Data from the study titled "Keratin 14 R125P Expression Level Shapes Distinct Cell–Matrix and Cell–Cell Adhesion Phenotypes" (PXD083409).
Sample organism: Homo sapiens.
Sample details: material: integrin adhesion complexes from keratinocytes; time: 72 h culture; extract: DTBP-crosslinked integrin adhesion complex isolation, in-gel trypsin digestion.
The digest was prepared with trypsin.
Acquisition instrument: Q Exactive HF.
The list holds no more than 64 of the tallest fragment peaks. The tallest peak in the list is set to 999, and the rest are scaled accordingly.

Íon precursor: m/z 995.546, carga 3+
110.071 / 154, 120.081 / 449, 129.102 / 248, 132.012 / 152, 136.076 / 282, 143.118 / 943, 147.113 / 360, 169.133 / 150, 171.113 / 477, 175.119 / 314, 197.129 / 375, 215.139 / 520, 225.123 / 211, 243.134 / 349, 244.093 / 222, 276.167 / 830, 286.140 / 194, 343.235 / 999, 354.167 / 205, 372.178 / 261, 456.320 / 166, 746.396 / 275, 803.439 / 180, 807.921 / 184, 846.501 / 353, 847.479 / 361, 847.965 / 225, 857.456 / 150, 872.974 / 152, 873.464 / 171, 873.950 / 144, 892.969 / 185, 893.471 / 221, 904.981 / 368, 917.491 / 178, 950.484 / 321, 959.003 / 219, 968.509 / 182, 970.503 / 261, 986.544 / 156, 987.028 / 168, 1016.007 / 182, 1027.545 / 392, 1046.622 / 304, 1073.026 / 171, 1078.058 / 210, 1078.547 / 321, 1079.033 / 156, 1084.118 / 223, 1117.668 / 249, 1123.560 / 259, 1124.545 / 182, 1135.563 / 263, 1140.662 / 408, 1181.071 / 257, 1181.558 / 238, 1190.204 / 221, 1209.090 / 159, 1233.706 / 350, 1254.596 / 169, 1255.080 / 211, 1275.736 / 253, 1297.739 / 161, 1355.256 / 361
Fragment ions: {"y1-H2O+": 129.10, "Imm-Y": 136.08, "a2+": 143.12, "y1+": 147.11, "b2+": 171.11, "b3+": 286.14, "y3+": 343.24, "y4+": 456.32, "y7+": 846.50, "y9+": 1046.62, "y10+": 1117.67, "y22-H2O++": 1233.71, "y12+": 1275.74}
Leading candidate: AVDQSVLLM[+57.0215]RPEAELSAATVYNLLPVK
Probability: 20%
Close rivals: AVDQSVLLMRPE[+57.0215]AELSAATVYNLLPVK (10%); AVDQSVLLMRPEAE[+57.0215]LSAATVYNLLPVK (10%); other (60%)
Observed mass: 2983.616 Da